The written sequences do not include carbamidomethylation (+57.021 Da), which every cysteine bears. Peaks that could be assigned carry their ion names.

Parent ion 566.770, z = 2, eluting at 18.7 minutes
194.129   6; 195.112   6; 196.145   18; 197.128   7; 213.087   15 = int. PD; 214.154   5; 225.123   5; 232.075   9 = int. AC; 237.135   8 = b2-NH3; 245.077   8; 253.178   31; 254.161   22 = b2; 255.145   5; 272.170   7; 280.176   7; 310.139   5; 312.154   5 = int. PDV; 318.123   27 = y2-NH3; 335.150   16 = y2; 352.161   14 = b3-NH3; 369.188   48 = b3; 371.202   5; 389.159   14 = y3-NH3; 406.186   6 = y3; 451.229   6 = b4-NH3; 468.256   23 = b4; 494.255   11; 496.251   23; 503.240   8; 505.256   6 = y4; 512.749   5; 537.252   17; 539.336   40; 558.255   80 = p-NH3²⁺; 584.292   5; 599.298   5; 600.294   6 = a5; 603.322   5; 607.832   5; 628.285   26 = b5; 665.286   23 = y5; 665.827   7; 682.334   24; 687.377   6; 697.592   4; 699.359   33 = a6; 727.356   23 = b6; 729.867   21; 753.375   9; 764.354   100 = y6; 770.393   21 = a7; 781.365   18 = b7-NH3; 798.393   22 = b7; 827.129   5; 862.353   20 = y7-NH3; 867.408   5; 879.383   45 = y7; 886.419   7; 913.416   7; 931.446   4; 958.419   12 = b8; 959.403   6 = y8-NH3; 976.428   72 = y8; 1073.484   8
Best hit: RPDVCVACR
Chance of being right: 0.99
Modifications: only the fixed ones; Formula: C44H77N17O14S2; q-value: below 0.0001; Source protein: Uncharacterized protein (LMXM_20_1470, E9AUT6); Location: 358-366

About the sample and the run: The sample analysed here came from Leishmania mexicana MHOM/GT/2001/U1103. Experimental condition: strain: MHOM/GT/2001/U1103 Cas9 T7; material: flagellar skeletons (axonemes) of promastigotes; genotype: parental (Cas9 T7); extract: detergent- and salt-insoluble flagellar skeleton fraction. For digestion, trypsin was used. Fragmentation by HCD; spectra measured on Q Exactive.